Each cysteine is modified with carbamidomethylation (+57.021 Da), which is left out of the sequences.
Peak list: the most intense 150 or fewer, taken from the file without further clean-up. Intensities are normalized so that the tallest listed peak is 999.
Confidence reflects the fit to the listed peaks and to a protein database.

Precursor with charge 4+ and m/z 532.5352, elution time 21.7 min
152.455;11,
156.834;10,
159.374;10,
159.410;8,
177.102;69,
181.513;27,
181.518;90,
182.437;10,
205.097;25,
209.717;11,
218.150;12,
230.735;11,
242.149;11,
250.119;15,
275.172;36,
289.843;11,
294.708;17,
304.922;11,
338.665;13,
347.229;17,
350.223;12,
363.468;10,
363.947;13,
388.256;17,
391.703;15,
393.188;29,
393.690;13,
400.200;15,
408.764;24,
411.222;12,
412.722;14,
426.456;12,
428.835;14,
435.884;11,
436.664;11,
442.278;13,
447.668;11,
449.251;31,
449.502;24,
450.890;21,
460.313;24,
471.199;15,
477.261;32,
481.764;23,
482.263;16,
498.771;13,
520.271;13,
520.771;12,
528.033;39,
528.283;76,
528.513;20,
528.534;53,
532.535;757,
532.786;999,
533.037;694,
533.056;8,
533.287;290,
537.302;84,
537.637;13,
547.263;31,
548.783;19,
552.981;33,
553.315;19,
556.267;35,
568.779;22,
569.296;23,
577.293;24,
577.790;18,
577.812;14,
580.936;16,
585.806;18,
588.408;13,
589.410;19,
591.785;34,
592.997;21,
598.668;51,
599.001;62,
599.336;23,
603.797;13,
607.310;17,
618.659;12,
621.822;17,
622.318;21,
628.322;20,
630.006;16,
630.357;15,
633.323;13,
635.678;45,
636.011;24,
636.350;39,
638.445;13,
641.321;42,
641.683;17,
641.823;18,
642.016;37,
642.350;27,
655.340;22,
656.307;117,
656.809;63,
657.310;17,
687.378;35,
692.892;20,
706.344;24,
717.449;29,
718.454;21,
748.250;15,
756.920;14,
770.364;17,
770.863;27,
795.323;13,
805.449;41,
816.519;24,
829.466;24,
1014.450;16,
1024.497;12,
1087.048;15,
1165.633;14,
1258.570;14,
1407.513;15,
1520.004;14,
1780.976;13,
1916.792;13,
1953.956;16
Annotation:
177.102	a2
205.097	b2
294.708	y5²⁺
347.229	y3
350.223	y6-H2O²⁺
393.188	b7²⁺
393.690	b7²⁺ M+1
408.764	y7²⁺
449.251	y17⁴⁺
449.502	y17⁴⁺ M+1
460.313	y4
471.199	b4
528.033	precursor-H2O⁴⁺
528.283	precursor-NH3⁴⁺
528.534	precursor-NH3⁴⁺ M+1
532.535	precursor⁴⁺
532.786	precursor⁴⁺ M+1
533.037	precursor⁴⁺ M+2
533.287	precursor⁴⁺ M+3
547.263	b11-H2O²⁺
552.981	y16³⁺
553.315	y16³⁺ M+1
556.267	b11²⁺
588.408	y5
591.785	b12²⁺
598.668	y17³⁺
599.001	y17³⁺ M+1
599.336	y17³⁺ M+2
641.683	y18³⁺
642.016	y18³⁺ M+1
642.350	y18³⁺ M+2
656.307	b13²⁺
656.809	b13²⁺ M+1
657.310	b13²⁺ M+2
717.449	y6
718.454	y6 M+1
770.364	b15²⁺
770.863	b15²⁺ M+1
816.519	y7
1024.497	b10
Ranking:
* GFEHTGRPAASAEVEKLTVK [0.99]
Chemical formula: C93H151N27O30 | Matched intensity: 71% | Backbone bonds with an ion: 12 of 19 | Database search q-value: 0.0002 | Protein match: Flagellar associated protein (CHLRE_03g199500v5, A0A2K3DZI2) | Species: Chlamydomonas reinhardtii | Order not fixed by the main ion series: G1-F2, T5-R7, P8-A10, T18-K20

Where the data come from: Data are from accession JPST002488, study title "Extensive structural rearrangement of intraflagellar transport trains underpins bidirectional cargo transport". The sample was prepared from Chlamydomonas reinhardtii. Proteolytic enzyme: trypsin. Spectra from Orbitrap Eclipse.